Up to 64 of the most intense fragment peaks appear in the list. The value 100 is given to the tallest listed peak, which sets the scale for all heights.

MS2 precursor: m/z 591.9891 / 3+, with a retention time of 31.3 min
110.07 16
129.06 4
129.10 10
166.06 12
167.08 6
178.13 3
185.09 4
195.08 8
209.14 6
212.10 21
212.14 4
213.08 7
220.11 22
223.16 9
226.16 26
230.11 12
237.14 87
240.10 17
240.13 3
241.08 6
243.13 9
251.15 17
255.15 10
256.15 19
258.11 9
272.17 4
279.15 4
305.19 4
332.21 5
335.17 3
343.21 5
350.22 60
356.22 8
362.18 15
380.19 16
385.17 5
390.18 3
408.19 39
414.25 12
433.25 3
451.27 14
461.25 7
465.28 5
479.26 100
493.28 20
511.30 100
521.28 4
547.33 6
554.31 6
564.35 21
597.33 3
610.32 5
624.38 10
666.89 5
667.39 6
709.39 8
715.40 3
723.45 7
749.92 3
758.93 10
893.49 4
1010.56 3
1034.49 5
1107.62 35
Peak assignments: 272.17: y2 +PR, 343.21: y3 +A, 414.25: y4 +A, 511.30: y5 +P, 256.15: y5^2, 624.38: y6 +I, 723.45: y7 +V, 1010.56: y10 +GTE, 1107.62: y11 +P, 554.31: y11^2, 666.89: y13^2 +PK, 758.93: y15^2 +PS, 258.11: b2 +QE, 255.15: y2-17, 749.92: y15-18^2, 240.10: b2-18, 241.08: b2-17, 1034.49: b10-17, 230.11: a2, 240.13: PAA internal, 385.17: PGTE internal, 610.32: PKPGTE internal, 667.39: y13^2 13C
Candidate: QEPSPKPGTEVIPAAPR (99%)
PTMs: none; Elemental formula: C78H128N22O25; Matched intensity: 32%; Source protein: FLYWCH family member 2 (FLYWCH2, Q96CP2); Protein's organism: Homo sapiens; Measured neutral mass: 1772.945 Da

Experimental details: The sample was obtained from Homo sapiens. Dissociation method: HCD.